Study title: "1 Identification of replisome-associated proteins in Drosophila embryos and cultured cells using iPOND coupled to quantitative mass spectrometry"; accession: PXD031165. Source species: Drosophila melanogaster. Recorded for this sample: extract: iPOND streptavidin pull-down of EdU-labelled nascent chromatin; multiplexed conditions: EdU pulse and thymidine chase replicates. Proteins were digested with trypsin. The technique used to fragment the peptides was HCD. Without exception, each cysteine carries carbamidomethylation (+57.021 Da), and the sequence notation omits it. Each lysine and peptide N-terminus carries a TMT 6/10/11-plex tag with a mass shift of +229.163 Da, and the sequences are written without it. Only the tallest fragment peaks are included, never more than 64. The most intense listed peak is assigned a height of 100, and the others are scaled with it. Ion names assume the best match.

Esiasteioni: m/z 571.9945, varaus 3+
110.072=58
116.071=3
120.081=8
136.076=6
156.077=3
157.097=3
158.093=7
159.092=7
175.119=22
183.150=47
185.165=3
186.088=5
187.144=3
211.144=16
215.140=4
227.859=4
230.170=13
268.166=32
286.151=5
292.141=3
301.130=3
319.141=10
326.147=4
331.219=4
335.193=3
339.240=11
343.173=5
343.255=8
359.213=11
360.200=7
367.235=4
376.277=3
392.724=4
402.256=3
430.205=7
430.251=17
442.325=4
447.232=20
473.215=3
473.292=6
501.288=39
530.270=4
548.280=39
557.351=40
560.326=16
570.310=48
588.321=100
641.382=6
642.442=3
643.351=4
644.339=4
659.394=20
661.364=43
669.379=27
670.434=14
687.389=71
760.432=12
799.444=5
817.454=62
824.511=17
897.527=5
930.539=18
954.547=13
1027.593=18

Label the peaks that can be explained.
{"y1 +R": 175.119, "y3 +GQ": 360.200, "y4 +S": 447.232, "y5 +T": 548.280, "y6 +L": 661.364, "y7 +V": 760.432, "y8 +G": 817.454, "y9 +L": 930.539, "y10 +P": 1027.593, "b1 +E": 359.213, "b2 +A": 430.251, "b3 +A": 501.288, "b4 +S": 588.321, "b5 +V": 687.389, "b7 +PL": 897.527, "b8 +G": 954.547, "y1-NH3": 158.093, "y2-NH3": 286.151, "y3-NH3": 343.173, "y4-NH3": 430.205, "y5-H2O": 530.270, "y6-H2O": 643.351, "y6-NH3": 644.339, "y8-H2O": 799.444, "b4-H2O": 570.310, "b5-H2O": 669.379, "a1": 331.219, "a2": 402.256, "a3": 473.292, "a4": 560.326, "a5": 659.394, "internal GV": 157.097, "internal PL-CO": 183.150, "internal GQ": 186.088, "internal LT-CO": 187.144, "internal PL": 211.144, "internal LT": 215.140, "internal PLG": 268.166, "internal VPLG": 367.235, "intact tag": 230.170}

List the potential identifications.
EAASVPLGVLTSGQR 0.99

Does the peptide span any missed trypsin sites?
None.

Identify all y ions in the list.
y1, y3, y4, y5, y6, y7, y8, y9 and y10.

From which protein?
SD01848p (CPT2, Q8MQY1), residues 309 to 323.

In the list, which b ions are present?
b1, b2, b3, b4, b5, b7 and b8.